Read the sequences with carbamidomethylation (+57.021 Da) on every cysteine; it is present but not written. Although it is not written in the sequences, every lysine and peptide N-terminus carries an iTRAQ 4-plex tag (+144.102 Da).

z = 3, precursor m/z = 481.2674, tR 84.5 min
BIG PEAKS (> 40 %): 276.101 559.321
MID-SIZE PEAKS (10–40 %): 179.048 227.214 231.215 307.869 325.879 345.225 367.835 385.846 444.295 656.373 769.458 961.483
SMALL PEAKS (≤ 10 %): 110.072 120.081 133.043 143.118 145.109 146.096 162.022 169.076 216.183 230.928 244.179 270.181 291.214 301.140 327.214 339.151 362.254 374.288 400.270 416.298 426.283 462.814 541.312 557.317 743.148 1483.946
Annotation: b4 559.321, y2 276.101, y1 179.048, b5 656.373, b6 769.458, b2 345.225, b3 444.295, intact tag 145.109, b1 244.179, a1 216.183, a3 416.298, b4-H2O 541.312, Imm-C(cam) 133.043, b3-H2O 426.283, b2-H2O 327.214, int LVG 270.181
Leading candidate: VTVDPLVGLQPC, probability 0.99
Calculated monoisotopic mass: 1440.7768 Da
Explained intensity: 58%
Cleavages seen: 8 of 11
Organism: Neisseria gonorrhoeae
Observed mass: 1440.780 Da

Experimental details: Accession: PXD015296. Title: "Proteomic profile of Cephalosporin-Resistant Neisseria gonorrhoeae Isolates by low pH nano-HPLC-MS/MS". The origin of the sample is Neisseria gonorrhoeae. Sample details: material: cells; medium: GC agar; time: 20 h growth; extract: whole-cell lysate, tryptic peptides; itraq channels: reference strain ATCC 49226 (114) and three cephalosporin-resistant clinical isolates (115, 116, 117). Proteins were digested with trypsin. Measured on Q Exactive.